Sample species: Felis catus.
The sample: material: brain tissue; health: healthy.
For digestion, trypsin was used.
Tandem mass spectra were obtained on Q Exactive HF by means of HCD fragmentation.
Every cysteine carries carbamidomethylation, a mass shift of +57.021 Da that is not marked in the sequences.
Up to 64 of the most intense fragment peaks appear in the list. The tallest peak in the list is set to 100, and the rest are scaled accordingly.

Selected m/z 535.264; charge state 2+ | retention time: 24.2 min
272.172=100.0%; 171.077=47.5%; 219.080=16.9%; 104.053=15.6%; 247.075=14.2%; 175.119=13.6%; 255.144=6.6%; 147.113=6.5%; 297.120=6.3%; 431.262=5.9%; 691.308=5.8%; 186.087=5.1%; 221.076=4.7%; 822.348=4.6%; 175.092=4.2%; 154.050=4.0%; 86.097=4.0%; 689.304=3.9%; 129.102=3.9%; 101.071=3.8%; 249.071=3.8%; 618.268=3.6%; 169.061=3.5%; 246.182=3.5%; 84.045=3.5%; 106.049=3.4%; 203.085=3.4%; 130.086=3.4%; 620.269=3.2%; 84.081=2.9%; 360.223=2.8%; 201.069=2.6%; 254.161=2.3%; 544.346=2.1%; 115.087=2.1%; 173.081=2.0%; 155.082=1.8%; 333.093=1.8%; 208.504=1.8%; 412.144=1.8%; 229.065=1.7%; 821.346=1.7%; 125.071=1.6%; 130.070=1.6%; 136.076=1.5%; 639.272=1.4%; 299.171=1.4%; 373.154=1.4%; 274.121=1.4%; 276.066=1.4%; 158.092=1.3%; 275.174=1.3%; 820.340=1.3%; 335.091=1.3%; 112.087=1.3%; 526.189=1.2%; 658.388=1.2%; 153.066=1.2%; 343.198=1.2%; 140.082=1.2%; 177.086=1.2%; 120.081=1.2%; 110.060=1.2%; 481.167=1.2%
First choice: [Gln->pyro-Glu]-QGQDNLANVK
Reliability: 0.90
Lower-ranked matches: none found
Molecular formula: C44H72N14O17 | Calculated mass: 1068.5200 Da | Matched intensity: 16% | Bond coverage: 8 of 9 | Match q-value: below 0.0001 | Organism: Felis catus | Neutral mass: 1068.513 Da | Order not shown by the fragments: Q1-G2
Explained peaks:
147.113	y1 +K
246.182	y2 +V
360.223	y3 +N
431.262	y4 +A
544.346	y5 +L
658.388	y6 +N
169.061	b2 +[Gln->pyro-Glu]-QG
297.120	b3 +Q
412.144	b4 +D
526.189	b5 +N
639.272	b6 +L
129.102	y1-H2O
130.086	y1-NH3
343.198	y3-NH3
84.045	a1
84.081	K-NH3 immonium
86.097	L/I immonium
101.071	Q immonium